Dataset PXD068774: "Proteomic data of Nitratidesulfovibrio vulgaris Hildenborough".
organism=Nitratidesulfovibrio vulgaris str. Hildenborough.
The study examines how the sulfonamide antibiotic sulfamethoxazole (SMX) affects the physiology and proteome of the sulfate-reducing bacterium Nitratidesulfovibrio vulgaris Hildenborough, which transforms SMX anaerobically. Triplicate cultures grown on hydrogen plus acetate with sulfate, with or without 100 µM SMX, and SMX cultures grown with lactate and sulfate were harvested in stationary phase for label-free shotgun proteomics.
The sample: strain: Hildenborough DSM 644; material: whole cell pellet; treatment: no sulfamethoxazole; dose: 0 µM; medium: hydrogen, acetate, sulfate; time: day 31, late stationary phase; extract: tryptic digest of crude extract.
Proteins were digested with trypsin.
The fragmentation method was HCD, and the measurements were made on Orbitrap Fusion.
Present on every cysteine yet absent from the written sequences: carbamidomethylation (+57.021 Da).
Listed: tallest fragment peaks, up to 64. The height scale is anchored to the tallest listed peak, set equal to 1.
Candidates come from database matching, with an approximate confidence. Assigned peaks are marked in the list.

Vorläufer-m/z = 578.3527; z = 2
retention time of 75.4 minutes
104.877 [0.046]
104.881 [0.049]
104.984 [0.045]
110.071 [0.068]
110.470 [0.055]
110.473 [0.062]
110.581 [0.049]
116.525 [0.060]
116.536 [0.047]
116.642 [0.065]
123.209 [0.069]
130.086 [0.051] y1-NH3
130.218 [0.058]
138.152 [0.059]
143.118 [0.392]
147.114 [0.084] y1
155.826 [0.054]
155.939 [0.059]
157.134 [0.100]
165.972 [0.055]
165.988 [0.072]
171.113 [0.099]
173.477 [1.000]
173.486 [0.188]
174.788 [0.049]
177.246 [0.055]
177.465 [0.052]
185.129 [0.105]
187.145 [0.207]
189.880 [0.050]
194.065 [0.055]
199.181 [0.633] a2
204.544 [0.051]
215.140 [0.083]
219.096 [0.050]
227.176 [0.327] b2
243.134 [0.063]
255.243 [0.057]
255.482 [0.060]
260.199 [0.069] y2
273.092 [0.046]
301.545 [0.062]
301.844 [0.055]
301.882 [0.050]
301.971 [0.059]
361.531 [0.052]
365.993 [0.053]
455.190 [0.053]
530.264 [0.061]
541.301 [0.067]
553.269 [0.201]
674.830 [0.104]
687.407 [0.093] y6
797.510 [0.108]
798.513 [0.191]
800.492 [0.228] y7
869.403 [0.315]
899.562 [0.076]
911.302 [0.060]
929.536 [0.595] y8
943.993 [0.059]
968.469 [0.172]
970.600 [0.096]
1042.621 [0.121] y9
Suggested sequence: ILELEQAVIK (prob. 99%)
Mods: none | Error: -0.2 ppm | Intensity explained: 28% | Backbone bonds with an ion: 6 of 9 | Protein: TPR domain protein (DVU_2579, Q728M4) | Protein positions: 75-84 | Precursor neutral mass: 1154.691 Da